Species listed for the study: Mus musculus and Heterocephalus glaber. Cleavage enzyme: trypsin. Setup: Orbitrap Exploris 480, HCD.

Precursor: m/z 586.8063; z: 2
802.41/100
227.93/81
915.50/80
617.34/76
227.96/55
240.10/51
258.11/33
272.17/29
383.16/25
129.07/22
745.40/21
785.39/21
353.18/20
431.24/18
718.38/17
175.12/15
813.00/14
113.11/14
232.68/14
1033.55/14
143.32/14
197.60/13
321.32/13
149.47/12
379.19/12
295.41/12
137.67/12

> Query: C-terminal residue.
Arginine, written R.

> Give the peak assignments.
175.12 → y1+ +R
431.24 → y3+ +QQ
617.34 → y5+ +SV
745.40 → y6+ +Q
802.41 → y7+ +G
915.50 → y8+ +L
258.11 → b2+ +EQ
785.39 → y7-NH3+
240.10 → b2-H2O+
353.18 → b3-H2O+

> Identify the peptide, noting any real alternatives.
EQLGQSVQQR, 0.99